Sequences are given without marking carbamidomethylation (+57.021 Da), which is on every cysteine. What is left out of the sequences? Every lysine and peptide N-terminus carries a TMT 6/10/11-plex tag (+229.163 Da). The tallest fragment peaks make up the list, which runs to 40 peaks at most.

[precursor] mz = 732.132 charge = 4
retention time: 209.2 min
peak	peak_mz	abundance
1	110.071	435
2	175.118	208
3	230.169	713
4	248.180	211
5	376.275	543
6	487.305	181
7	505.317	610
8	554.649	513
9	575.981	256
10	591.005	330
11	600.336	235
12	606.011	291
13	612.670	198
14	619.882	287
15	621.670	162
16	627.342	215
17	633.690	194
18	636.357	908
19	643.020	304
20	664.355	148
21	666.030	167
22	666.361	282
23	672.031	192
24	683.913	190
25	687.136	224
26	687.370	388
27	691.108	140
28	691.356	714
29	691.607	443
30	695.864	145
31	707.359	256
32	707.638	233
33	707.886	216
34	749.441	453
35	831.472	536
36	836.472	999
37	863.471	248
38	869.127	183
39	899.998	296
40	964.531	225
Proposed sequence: KT(ph)PSLRDQPM(ox)DHQSLMEK picked at isotope +1 (about even); or KTPS(ph)LRDQPM(ox)DHQSLMEK picked at isotope +1 (about even)
Fragment ions for the leading candidate:
H immonium: 110.071
tag ion: 230.169
y1: 376.275
y2-H2O: 487.305
y2: 505.317
b7-H3PO4^2: 619.882
y3: 636.357
b8-H3PO4^2: 683.913
y4: 749.441
y5: 836.472
b11-H3PO4^2: 863.471
y6: 964.531

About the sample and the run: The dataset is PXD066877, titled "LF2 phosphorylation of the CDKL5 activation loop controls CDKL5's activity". The biological material was derived from Chlamydomonas reinhardtii. The study asks how the kinase CDKL5 (LF5) is activated by LF2 and how its loss changes cilia in Chlamydomonas. Purified flagella from wild type and lf5 mutant cells, along with CDKL5 mutant and rescued strains, were compared by TMT-labelled proteomics and phosphoproteomics. Each run holds a TMT mix of several strains. Sample details: method: TMT 6-plex, Q Exactive Plus. The protease here was trypsin. Spectra were acquired by HCD fragmentation.